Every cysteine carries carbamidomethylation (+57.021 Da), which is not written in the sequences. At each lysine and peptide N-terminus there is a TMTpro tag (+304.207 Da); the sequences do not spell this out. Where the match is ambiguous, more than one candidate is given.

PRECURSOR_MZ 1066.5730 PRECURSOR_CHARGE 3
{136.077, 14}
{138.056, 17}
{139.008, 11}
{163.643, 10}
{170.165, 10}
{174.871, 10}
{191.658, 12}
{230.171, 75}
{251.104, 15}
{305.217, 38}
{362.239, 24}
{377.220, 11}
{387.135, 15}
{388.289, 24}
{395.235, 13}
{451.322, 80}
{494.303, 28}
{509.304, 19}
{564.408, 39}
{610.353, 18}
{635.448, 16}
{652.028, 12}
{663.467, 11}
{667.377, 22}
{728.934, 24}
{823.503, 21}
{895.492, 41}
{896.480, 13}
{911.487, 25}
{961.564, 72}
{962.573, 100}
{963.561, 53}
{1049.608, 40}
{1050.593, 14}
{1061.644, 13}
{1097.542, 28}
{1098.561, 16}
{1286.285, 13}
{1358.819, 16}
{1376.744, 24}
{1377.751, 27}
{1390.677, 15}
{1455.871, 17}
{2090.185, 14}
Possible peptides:
1) GFTGIDSDYEKPETPECVLK	high, 99%
PTMs: only the fixed ones | Formula: C124[13C]21H228N26[15N]6O45S | Monoisotopic mass: 3196.6784 Da | Mass error: +5.9 ppm | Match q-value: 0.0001 | Neutral mass: 3196.697 Da
What each peak is:
- 451.322: y1
- 895.492: b6
- 1049.608: y6
- 564.408: y2
- 305.217: cleaved tag
- 1097.542: b8
- 1377.751: y9 iso1
- 911.487: b11++
- 1376.744: y9
- 362.239: b1
- 667.377: b4
- 823.503: y4
- 509.304: b2
- 610.353: b3
- 387.135: PEC internal
- 136.077: Imm-Y
- 663.467: y3

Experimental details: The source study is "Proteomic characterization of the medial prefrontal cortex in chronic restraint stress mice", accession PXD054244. Organism(s): Mus musculus. The proteins underwent trypsin digestion. The mass spectrometer used for acquisition was Orbitrap Fusion Lumos.